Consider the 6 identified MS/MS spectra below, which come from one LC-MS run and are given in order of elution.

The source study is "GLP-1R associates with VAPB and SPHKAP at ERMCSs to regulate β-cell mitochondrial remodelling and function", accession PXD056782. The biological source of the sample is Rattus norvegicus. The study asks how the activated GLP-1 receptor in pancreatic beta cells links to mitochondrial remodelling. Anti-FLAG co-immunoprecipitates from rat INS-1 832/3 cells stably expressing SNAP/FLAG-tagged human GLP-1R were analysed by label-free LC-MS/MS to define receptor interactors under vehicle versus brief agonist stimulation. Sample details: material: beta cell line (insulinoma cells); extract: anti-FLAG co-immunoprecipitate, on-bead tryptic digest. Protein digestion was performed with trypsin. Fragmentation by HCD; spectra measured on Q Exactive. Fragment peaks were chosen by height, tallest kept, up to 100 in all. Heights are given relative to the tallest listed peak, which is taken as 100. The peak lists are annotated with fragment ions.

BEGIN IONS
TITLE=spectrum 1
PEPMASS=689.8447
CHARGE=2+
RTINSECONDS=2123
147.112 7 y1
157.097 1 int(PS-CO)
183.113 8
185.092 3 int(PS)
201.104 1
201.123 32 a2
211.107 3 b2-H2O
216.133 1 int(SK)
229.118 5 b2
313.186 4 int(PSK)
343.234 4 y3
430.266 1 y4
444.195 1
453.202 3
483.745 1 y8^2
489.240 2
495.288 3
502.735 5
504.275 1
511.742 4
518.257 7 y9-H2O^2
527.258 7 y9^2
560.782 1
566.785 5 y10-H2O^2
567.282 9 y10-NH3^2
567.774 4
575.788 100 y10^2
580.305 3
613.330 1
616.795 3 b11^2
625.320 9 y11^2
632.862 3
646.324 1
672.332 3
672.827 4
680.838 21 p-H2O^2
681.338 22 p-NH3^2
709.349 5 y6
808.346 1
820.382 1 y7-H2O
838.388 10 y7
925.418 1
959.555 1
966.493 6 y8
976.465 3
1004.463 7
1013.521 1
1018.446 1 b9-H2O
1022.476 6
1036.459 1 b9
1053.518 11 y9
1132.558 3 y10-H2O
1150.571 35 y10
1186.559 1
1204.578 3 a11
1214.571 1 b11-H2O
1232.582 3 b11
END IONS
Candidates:
* EVPSKEEQSPVK with a sodium ion in place of a proton (+21.982 Da); the site is not settled (strong, 90%)
From protein: Microtubule-associated protein 1B (Map1b, P15205)
Protein's organism: Rattus norvegicus
Precursor neutral mass: 1377.675 Da

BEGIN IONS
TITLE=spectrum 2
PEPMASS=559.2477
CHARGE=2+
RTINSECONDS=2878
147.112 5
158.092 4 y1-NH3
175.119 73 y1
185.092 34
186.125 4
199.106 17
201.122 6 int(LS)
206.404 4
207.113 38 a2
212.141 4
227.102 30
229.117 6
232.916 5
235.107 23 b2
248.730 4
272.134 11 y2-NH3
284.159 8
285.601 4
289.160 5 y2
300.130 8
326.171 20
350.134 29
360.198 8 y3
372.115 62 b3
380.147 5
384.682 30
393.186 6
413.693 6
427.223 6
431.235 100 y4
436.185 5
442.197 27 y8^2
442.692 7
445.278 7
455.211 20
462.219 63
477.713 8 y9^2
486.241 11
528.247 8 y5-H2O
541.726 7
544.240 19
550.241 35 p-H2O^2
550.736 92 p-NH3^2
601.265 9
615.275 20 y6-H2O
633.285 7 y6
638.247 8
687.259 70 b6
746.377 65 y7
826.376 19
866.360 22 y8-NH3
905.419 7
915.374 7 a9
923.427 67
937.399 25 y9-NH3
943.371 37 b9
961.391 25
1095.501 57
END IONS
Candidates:
* YADLSDAANR and a sodium ion in place of a proton (+21.982 Da), position not fixed by the fragments (strong, 90%)
Precursor neutral mass: 1116.481 Da

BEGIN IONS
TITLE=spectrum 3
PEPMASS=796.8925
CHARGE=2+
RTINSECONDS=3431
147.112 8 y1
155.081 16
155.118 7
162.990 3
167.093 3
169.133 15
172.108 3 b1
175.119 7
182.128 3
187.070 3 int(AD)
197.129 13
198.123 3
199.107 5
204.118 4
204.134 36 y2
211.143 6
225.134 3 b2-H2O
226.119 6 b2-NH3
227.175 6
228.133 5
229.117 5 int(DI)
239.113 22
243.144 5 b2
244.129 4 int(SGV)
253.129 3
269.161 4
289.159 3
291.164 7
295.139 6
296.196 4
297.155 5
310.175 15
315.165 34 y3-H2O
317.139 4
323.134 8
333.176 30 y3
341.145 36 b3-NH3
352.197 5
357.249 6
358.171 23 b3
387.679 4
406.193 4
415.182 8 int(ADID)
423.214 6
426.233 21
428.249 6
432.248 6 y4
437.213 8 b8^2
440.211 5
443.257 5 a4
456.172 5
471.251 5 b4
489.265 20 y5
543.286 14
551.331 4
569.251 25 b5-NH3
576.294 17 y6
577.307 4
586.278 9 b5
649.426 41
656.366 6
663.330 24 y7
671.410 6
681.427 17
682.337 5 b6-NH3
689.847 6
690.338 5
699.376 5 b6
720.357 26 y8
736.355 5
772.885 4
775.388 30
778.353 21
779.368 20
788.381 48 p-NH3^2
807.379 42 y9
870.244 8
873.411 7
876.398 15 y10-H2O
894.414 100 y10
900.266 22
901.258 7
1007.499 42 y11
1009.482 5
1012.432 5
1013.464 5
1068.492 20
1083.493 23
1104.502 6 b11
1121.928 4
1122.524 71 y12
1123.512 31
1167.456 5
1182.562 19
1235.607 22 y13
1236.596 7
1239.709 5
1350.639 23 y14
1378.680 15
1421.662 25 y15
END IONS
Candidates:
* [Carbamyl]-KADIDLSSGSSGVEGK (strong, 90%)
Modifications: carbamylation on the N-terminus
Molecular formula: C64H109N19O28
Mass error: +0.9 ppm
Intensity explained: 55%
Bond coverage: 15 of 15
From protein: ubiquitinyl hydrolase 1 (Otud4, A0ABK0LA32)
Protein's organism: Rattus norvegicus
Precursor neutral mass: 1591.770 Da

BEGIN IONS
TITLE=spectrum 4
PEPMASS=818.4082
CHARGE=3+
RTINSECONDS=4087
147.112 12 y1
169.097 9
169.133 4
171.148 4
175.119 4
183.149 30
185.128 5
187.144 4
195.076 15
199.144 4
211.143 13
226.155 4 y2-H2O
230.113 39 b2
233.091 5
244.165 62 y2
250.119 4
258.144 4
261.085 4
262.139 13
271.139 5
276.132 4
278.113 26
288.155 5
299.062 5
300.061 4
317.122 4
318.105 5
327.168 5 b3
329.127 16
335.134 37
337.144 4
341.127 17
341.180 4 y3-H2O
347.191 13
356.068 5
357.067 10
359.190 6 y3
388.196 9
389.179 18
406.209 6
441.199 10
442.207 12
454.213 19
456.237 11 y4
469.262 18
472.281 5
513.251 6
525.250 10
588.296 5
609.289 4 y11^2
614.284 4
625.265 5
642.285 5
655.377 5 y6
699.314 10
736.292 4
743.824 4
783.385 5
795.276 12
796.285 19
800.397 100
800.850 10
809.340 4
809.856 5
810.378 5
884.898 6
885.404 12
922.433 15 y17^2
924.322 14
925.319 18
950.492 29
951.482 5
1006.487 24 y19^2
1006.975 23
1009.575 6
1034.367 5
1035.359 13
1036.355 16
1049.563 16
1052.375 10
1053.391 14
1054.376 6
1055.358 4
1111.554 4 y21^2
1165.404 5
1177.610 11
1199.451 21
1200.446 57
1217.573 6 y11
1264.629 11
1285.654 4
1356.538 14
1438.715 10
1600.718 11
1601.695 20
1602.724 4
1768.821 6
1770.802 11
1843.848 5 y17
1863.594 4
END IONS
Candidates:
* TQPIPAPVEDSVSNTMEAKPDPK with an M+2 precursor (strong, 90%)
Modifications: none
Molecular formula: C105H171N27O38S
Intensity explained: 18%
Bond coverage: 10 of 22
From protein: Cytoskeleton-associated protein 5 (Ckap5, A0A8I6ALB1)
Protein's organism: Rattus norvegicus
Precursor neutral mass: 2452.203 Da (M+2 peak)

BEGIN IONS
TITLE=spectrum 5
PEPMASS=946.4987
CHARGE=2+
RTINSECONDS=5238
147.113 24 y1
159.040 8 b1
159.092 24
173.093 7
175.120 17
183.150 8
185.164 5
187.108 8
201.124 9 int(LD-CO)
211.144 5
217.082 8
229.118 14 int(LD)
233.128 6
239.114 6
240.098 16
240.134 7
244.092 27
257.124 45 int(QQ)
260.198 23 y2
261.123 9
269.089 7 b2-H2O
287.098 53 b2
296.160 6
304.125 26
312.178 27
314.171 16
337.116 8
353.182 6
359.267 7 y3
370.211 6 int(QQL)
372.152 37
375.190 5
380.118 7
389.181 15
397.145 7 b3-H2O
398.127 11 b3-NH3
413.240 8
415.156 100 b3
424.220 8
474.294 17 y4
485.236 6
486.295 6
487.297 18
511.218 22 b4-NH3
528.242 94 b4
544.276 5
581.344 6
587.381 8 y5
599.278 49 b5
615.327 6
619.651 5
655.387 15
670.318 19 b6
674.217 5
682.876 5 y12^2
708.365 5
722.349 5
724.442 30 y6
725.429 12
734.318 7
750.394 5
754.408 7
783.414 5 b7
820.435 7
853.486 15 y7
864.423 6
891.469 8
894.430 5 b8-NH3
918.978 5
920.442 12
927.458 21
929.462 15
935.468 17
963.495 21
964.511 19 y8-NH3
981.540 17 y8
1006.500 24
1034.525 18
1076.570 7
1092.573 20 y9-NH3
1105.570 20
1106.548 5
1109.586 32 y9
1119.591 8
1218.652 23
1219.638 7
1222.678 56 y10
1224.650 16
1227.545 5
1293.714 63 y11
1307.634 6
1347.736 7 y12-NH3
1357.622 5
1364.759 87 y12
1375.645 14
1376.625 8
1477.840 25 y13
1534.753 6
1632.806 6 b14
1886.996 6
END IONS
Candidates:
* [Carbamyl]-DQQLAALQQEHLDVIK (strong, 90%)
Modifications: carbamylation on the N-terminus
Molecular formula: C81H134N24O28
Mass error: +1.5 ppm
Intensity explained: 56%
Bond coverage: 15 of 15
From protein: Golgin A3 (Golga3, D3ZLD5)
Protein's organism: Rattus norvegicus
Precursor neutral mass: 1890.983 Da

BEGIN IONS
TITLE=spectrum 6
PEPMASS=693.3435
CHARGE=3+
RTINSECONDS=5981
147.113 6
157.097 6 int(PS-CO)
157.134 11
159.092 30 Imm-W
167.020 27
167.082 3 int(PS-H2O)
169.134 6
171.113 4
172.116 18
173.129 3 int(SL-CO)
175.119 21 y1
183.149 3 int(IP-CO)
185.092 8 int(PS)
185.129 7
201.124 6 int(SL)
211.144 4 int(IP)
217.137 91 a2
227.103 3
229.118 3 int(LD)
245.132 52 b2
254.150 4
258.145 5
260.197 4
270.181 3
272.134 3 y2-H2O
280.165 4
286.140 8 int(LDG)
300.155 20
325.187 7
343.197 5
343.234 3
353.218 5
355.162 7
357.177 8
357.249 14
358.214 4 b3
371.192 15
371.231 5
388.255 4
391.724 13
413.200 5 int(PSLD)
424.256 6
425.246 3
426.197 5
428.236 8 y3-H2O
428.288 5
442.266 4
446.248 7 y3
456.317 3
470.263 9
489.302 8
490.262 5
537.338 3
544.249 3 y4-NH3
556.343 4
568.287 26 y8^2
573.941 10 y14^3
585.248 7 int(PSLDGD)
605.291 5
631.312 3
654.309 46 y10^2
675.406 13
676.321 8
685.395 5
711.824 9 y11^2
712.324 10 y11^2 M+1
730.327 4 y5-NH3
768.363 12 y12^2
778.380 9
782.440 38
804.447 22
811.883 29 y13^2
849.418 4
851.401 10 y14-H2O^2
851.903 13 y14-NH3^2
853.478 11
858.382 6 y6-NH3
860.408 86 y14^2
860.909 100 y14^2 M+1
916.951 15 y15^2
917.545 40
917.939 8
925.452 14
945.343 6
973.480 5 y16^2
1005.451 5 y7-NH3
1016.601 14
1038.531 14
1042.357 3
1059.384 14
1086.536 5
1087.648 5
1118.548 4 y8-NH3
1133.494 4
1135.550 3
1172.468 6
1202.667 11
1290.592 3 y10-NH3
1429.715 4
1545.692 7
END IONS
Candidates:
* MIIPSLDGDLFQWDRDR with an M+1 precursor (very strong, 99%)
Modifications: none
Molecular formula: C92H141N25O28S
Intensity explained: 55%
Bond coverage: 10 of 16
From protein: Eukaryotic translation initiation factor 2-alpha kinase 3 (Eif2ak3, Q9Z1Z1)
Protein's organism: Rattus norvegicus
Precursor neutral mass: 2077.009 Da (M+1 peak)